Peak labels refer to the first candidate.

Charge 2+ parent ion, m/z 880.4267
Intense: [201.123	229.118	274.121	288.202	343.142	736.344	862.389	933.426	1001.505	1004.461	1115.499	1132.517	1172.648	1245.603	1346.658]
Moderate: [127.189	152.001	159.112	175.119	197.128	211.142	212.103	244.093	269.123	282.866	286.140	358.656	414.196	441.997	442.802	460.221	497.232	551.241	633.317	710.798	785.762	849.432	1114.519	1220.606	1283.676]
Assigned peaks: 175.12 -> y1 | 288.20 -> y2 | 633.32 -> y5 | 862.39 -> y7 | 933.43 -> y8 | 1004.46 -> y9 | 1132.52 -> y10 | 1245.60 -> y11 | 1346.66 -> y12 | 229.12 -> b2 | 286.14 -> b3 | 414.20 -> b4 | 1114.52 -> y10-H2O | 1115.50 -> y10-NH3 | 497.23 -> b5-H2O | 201.12 -> a2
ID: DLGQTIQAANDTEDLR [high, 99%]
Calculated mass: 1758.8384 Da
Precursor mass error: +0.2 ppm
Explained intensity: 54%
Protein: Protein kinase C and casein kinase substrate in neurons 3 (PACSIN3, A0A671VSE8)
Protein positions: 284-299
Taxon: Sparus aurata
Neutral mass: 1758.839 Da
Order not fixed by the main ion series: D1-L2, N10-D11, T12-D14
Probable co-eluting peptide: IC[+57.0215]SVQPILLAQSESSK/2 at m/z 880.47, with 274.12 -> b2 | 460.22 -> b4 | 736.34 -> y7 | 849.43 -> y8 | 1172.65 -> y11

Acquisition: This sample is of Sparus aurata origin. Sample conditions: material: skin mucus; treatment: hypoxia. enzyme=trypsin. Instrument = Q Exactive.